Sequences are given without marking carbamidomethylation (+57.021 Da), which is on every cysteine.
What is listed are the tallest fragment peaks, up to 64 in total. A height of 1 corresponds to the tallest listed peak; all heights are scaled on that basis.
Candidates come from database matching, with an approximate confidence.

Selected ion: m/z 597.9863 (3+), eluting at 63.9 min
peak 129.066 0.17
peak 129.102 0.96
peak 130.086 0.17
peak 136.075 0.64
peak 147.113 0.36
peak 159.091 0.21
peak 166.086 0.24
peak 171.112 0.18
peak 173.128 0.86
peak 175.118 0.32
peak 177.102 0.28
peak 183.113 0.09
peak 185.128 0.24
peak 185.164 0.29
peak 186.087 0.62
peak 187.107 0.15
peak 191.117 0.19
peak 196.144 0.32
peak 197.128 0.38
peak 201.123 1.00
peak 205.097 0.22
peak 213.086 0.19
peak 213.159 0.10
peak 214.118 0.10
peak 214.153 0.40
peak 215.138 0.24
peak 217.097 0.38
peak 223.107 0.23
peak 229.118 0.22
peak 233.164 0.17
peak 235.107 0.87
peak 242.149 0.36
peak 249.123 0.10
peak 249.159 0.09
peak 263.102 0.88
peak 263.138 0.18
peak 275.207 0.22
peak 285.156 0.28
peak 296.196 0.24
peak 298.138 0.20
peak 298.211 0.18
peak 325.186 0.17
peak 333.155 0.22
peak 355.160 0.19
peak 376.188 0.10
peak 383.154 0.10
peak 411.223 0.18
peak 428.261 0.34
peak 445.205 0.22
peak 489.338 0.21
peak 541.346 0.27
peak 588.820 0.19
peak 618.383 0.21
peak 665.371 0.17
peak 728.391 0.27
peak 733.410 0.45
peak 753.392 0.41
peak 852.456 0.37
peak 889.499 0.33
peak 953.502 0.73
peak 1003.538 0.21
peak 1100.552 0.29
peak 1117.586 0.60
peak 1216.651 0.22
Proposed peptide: FDLSLVNNGVDETLKK, 99%
Modified residues: none
Molecular formula: C79H130N20O27
Calculated monoisotopic mass: 1790.9414 Da
Mass error: -2.4 ppm
Bonds covered: 12 of 15
Source protein: 55 kDa erythrocyte membrane protein (MPP1, Q00013)
Peak labels:
129.102,y1-H2O
130.086,y1-NH3
147.113,y1
235.107,a2
263.102,b2
275.207,y2
376.188,b3
445.205,b4-H2O
489.338,y4
618.383,y5
665.371,y12 2+
733.410,y6
889.499,y8
1003.538,y9
1100.552,y10-NH3
1117.586,y10
1216.651,y11

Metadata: Biological source: Homo sapiens. Conditions of this sample: clinical group: rheumatoid arthritis; material: CD14+ monocytes; treatment: tocilizumab; time: 4 months; method: LC-MS/MS Q Exactive. Note that fragmentation was by HCD.